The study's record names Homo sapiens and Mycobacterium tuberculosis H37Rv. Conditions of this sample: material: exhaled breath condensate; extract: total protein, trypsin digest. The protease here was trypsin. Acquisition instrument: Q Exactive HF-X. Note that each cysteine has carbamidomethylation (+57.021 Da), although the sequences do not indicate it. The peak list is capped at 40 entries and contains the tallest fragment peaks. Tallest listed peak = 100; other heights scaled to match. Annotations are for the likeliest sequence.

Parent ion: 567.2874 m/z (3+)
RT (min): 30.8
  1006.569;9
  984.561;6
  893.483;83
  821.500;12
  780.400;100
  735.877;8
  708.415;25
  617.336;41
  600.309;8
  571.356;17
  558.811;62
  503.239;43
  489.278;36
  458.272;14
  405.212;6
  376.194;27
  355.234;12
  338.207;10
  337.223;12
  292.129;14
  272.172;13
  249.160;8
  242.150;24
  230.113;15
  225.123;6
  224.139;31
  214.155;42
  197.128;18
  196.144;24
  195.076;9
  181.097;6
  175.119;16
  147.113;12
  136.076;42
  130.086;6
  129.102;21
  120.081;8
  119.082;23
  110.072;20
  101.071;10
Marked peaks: 175.12 -> y1 +R | 272.17 -> y2 +P | 458.27 -> y4 +SV | 571.36 -> y5 +L | 708.42 -> y6 +H | 821.50 -> y7 +L | 984.56 -> y8 +Y | 735.88 -> y13++ | 230.11 -> b2 +TQ | 101.07 -> imm(Q) | 110.07 -> imm(H) | 136.08 -> imm(Y)
Best match: TQGNSNNYLHLSVPR, probability 0.99
PTMs: none
Elemental formula: C72H114N24O24
Monoisotopic mass: 1698.8438 Da
Protein's organism: Bos taurus
Observed mass: 1698.840 Da
Termini: one end was not made by the enzyme